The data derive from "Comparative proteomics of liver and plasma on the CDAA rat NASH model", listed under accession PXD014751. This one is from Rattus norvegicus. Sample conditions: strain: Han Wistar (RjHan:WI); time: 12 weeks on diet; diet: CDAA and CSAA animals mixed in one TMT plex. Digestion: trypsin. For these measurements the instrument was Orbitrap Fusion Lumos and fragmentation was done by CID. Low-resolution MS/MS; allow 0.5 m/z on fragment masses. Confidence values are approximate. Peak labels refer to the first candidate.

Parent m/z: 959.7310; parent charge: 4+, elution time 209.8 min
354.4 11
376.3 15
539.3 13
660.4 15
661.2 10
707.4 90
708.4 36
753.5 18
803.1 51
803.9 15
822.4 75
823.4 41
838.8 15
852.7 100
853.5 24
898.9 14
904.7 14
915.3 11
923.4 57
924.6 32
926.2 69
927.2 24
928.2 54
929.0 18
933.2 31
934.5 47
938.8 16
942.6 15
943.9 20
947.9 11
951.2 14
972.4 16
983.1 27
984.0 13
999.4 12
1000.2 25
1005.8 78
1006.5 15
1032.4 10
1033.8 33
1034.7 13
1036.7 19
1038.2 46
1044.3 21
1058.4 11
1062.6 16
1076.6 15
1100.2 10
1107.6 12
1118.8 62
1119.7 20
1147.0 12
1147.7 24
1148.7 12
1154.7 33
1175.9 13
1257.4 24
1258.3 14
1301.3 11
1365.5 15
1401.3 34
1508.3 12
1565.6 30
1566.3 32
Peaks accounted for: y1+ +K(+229.16) at 376.3 | y2+ +Y at 539.3 | y4+ +PA at 707.4 | y4++ at 354.4 | y5+ +D at 822.4 | y6+ +T at 923.4 | y7+ +L at 1036.7 | y8+ +A at 1107.6 | b11++ at 660.4 | b13++ +GE at 753.5 | b14++ +V at 803.1 | b15++ +V at 852.7 | b16++ +F at 926.2 | b17++ +N at 983.1 | b18++ +T at 1033.8 | b20++ +GL at 1118.8 | b21++ +G at 1147.0 | b22++ +G at 1175.9 | b23++ +Y at 1257.4 | b25++ +SE at 1365.5 | b29++ at 1565.6 | y4+ isotope at 708.4 | y5+ isotope at 823.4 | y6+ isotope at 924.6
Best match: (+229.16)-GYSFGHPSSVAGEVVFNTGLGGYSEALTDPAYK(+229.16) [near certain, 99%]
Modified residues: a TMT 6/10/11-plex tag on the N-terminus and a TMT 6/10/11-plex tag on K33
Molecular formula: C169[13C]8H261N39[15N]2O54
Monoisotopic mass: 3834.9147 Da
Error: -5.2 ppm
Matched intensity: 51%
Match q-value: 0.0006
Taxon: Rattus norvegicus
Order not shown by the fragments: G1-A11, G12-E13, G19-L20, S24-E25, P30-A31